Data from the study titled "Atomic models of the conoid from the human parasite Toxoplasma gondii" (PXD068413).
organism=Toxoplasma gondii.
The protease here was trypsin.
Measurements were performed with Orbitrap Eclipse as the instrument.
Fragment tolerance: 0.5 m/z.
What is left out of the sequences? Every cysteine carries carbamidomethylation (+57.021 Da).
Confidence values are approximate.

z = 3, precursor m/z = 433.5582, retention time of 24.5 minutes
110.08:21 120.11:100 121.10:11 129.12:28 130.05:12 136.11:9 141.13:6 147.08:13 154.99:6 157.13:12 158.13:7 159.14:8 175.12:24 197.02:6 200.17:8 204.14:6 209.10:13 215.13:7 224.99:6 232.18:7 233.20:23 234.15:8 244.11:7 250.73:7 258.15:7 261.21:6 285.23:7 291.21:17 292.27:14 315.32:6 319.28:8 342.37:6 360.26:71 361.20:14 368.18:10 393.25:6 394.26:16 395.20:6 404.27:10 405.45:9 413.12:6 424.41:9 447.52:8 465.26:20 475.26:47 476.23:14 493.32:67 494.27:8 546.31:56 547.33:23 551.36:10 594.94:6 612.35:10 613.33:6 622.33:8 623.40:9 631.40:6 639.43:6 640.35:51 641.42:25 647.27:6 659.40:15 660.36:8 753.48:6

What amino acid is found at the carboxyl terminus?
Arginine [R].

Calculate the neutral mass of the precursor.
The m/z less the proton mass (1.00728), all multiplied by 3, is 1297.653 Da.

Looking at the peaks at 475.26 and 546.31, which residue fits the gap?
The gap amounts to 71.05; the matching residue is alanine (A) at residue mass 71.04.

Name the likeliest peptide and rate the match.
HAQGVFLADGAGR
Reliability: 0.99

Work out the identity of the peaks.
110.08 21 imm. H
120.11 100 imm. F
121.10 11 ?
129.12 28 ?
130.05 12 ?
136.11 9 ?
141.13 6 ?
147.08 13 ?
154.99 6 ?
157.13 12 y1-H2O
158.13 7 ?
159.14 8 ?
175.12 24 y1
197.02 6 ?
200.17 8 ?
204.14 6 ?
209.10 13 b2
215.13 7 y2-NH3
224.99 6 ?
232.18 7 y2
233.20 23 ?
234.15 8 ?
244.11 7 ?
250.73 7 ?
258.15 7 ?
261.21 6 ?
285.23 7 y3-H2O
291.21 17 ?
292.27 14 ?
315.32 6 ?
319.28 8 b3-H2O
342.37 6 ?
360.26 71 y4
361.20 14 y4 isotope
368.18 10 ?
393.25 6 ?
394.26 16 b4
395.20 6 ?
404.27 10 ?
405.45 9 ?
413.12 6 ?
424.41 9 ?
447.52 8 ?
465.26 20 a5
475.26 47 y5
476.23 14 ?
493.32 67 b5
494.27 8 b5 isotope
546.31 56 y6
547.33 23 y6 isotope
551.36 10 ?
594.94 6 ?
612.35 10 ?
613.33 6 ?
622.33 8 b6-H2O
623.40 9 ?
631.40 6 ?
639.43 6 ?
640.35 51 b6
641.42 25 b6 isotope
647.27 6 ?
659.40 15 y7
660.36 8 y7 isotope
753.48 6 b7

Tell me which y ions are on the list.
y1, y2, y4, y5, y6 and y7.

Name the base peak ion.
m/z 120.11 represents imm. F, namely the immonium ion of phenylalanine.